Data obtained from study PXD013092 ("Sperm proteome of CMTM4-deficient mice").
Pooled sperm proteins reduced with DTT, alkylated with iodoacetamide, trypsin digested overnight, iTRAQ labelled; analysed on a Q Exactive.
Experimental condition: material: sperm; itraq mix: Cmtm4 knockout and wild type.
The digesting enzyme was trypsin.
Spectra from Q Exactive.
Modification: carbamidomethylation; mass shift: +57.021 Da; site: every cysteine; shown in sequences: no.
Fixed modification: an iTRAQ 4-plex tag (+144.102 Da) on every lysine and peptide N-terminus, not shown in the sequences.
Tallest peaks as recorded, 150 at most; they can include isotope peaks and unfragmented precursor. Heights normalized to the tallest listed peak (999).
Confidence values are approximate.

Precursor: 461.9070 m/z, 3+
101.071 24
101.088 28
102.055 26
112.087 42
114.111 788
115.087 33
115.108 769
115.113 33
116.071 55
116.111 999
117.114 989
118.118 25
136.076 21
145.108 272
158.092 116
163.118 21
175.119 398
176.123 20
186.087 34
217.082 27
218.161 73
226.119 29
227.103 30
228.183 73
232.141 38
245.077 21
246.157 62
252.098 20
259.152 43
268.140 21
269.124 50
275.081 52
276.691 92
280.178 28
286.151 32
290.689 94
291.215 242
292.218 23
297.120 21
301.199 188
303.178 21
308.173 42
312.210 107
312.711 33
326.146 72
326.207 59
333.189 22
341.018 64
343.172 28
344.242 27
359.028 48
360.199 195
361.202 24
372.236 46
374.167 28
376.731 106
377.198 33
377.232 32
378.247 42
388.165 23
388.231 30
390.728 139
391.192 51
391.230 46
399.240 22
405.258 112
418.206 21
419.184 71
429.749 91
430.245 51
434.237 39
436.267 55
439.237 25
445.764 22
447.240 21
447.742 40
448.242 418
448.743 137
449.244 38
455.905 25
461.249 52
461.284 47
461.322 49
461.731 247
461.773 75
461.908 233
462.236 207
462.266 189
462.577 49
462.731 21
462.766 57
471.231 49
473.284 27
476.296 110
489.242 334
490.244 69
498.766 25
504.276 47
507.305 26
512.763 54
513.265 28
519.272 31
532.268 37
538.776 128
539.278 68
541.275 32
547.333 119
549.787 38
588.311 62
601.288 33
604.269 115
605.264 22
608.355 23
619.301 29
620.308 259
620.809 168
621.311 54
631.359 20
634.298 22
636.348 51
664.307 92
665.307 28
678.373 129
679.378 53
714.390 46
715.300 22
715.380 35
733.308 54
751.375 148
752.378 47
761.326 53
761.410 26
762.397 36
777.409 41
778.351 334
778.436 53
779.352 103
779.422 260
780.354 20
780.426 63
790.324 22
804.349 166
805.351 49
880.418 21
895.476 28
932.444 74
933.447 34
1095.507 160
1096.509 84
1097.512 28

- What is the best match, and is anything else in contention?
  YKAEDEGQR
How sure: high, 99%
Alternatives: -

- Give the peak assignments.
    175.119 y1
  303.178 y2
  360.199 y3
  489.242 y4
  604.269 y5
  733.308 y6
  804.349 y7
  538.776 y8 2+
  308.173 b1
  290.689 b2 2+
  326.207 b3 2+
  390.728 b4 2+
  895.476 b5
  448.242 b5 2+
  512.763 b6 2+
  541.275 b7 2+
  158.092 y1-NH3
  286.151 y2-NH3
  343.172 y3-NH3
  471.231 y4-H2O
  715.300 y6-H2O
  439.237 b5-H2O 2+
  532.268 b7-H2O 2+
  280.178 a1
  455.905 p-H2O 3+
  461.908 p 3+
  473.284 internal KAE
  588.311 internal KAED
  101.071 Imm-Q
  102.055 Imm-E
  112.087 Imm-R-NH3
  136.076 Imm-Y
  145.108 whole tag
  114.111 reporter
  115.108 reporter
  115.113 reporter
  116.111 reporter
  117.114 reporter
  118.118 reporter iso1
  176.123 y1 iso1
  361.202 y3 iso1
  391.230 b4 2+ iso1
  448.743 b5 2+ iso1
  449.244 b5 2+ iso2
  490.244 y4 iso1
  513.265 b6 2+ iso1
  539.278 y8 2+ iso1
  805.351 y7 iso1

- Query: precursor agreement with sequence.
  Theory gives m/z 461.9084; the error is then -3.0 ppm.